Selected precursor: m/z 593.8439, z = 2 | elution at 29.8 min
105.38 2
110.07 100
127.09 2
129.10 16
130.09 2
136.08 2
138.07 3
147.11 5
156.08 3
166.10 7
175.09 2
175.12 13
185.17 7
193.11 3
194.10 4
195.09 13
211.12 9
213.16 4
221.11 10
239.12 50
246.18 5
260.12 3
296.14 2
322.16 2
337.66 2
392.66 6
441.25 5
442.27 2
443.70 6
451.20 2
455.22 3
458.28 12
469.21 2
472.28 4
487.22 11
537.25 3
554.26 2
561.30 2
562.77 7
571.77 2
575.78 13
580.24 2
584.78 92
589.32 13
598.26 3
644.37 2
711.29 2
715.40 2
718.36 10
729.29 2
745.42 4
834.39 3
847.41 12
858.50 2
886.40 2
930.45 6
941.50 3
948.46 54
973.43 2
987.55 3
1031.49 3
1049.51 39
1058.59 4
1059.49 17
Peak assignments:
147.11 → y1 +K
246.18 → y2 +V
472.28 → y4 +PE
745.42 → y7 +TTA
858.50 → y8 +I
987.55 → y9 +E
1058.59 → y10 +A
442.27 → b4
644.37 → b6 +TT
715.40 → b7 +A
941.50 → b9 +PE
129.10 → y1-18
130.09 → y1-17
First choice: KAEITTAPEVK (confidence 0.90)
Modified residues: none
Chemical formula: C52H91N13O18
Monoisotopic mass: 1185.6605 Da
Precursor mass error: +10.7 ppm
Explained intensity: 9%
Backbone bonds with an ion: 8 of 10
Specificity: one end was not made by the enzyme

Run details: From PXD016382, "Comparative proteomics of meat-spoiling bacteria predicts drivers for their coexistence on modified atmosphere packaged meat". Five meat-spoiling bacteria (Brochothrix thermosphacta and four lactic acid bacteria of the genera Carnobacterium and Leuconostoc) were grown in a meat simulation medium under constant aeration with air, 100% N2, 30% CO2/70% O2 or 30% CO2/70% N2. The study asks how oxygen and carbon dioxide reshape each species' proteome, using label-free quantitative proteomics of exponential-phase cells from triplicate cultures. Sample conditions: material: bacterial cells; medium: meat simulation medium; time: exponential growth phase. The digest was prepared with trypsin. The measurements used Q Exactive HF-X as the mass spectrometer and HCD for fragmentation.